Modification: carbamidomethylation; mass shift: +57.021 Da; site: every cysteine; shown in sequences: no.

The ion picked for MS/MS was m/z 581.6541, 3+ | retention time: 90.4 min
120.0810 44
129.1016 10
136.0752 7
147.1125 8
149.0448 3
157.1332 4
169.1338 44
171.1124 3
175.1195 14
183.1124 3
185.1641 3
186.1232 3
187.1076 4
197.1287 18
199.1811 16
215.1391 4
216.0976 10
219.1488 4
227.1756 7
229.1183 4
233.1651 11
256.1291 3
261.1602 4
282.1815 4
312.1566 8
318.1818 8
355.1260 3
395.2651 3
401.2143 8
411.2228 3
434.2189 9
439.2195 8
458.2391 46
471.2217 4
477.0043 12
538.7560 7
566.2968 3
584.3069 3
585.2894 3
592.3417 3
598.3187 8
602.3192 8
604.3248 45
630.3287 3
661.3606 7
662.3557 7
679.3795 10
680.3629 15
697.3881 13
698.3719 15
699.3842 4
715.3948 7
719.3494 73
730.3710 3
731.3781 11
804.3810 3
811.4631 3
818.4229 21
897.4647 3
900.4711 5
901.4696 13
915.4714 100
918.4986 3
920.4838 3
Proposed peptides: {"ILNTSSVIPVDGLCVR": "confident, 99%"}
Modifications: only the fixed ones
Chemical formula: C75H131N21O24S
Calculated mass: 1741.9397 Da
Error: +0.5 ppm
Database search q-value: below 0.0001
Source protein: Aspartate-semialdehyde dehydrogenase (asd, P0A9R0)
Location: 252-267
Species: Escherichia coli
Observed mass: 1741.940 Da
Interpreted peaks: 915.47 -> y8 | 719.35 -> y6 | 458.24 -> y8 2+ | 604.32 -> y5 | 169.13 -> int PV-CO | 818.42 -> y7 | 197.13 -> int PV | 199.18 -> a2 | 698.37 -> b7-NH3 | 175.12 -> y1 | 697.39 -> b7-H2O | 216.10 -> int NT | 434.22 -> y3 | 312.16 -> int PVD | 598.32 -> b6-H2O | 715.39 -> b7 | 227.18 -> b2 | 187.11 -> int SV | 171.11 -> int GL | 897.46 -> y8-H2O | 811.46 -> b8-NH3

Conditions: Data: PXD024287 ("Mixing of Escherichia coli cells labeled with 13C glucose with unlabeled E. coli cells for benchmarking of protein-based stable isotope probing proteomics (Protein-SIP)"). Biological source: Escherichia coli. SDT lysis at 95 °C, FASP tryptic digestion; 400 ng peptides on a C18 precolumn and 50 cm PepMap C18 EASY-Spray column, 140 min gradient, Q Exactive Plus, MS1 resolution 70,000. Experimental condition: strain: K-12; material: cell pellet; medium: M9 minimal medium with glucose. Cleaved with trypsin. For these measurements the instrument was Q Exactive Plus and fragmentation was done by HCD.